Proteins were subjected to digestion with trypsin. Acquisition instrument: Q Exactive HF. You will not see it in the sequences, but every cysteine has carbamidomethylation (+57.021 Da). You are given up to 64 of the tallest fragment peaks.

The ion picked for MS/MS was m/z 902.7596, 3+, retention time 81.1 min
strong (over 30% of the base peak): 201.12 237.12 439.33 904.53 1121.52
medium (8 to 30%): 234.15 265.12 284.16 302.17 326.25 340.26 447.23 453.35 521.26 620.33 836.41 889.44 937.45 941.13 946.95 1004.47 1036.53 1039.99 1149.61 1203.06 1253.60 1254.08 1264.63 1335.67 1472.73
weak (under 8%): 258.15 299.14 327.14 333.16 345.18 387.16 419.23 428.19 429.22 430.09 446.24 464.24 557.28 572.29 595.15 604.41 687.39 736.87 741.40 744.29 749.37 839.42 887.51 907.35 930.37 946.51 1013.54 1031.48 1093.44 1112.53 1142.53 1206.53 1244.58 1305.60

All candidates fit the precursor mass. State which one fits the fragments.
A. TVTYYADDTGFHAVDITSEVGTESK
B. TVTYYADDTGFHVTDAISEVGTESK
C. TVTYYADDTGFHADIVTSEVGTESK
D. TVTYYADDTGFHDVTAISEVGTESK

C, TVTYYADDTGFHADIVTSEVGTESK. b and y ions matched to peaks: 19 for A, 17 for B, 21 for C and 17 for D.

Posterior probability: 0.99
Ions assigned: {"y2": 234.15, "y4": 464.24, "y5": 521.26, "y6": 620.33, "y7": 749.37, "y8": 836.41, "y9": 937.45, "y10": 1036.53, "y11": 1149.61, "y12": 1264.63, "y13": 1335.67, "y14": 1472.73, "y14++": 736.87, "y17++": 889.44, "y18++": 946.95, "y19++": 1004.47, "y20++": 1039.99, "y21++": 1121.52, "y22++": 1203.06, "b2": 201.12, "b3": 302.17, "y3-H2O": 345.18, "y20-NH3++": 1031.48, "b3-H2O": 284.16, "b4-H2O": 447.23, "internal TY-CO": 237.12, "internal VGT": 258.15, "internal TY": 265.12, "internal YY-CO": 299.14, "internal YY": 327.14, "internal TYY": 428.19}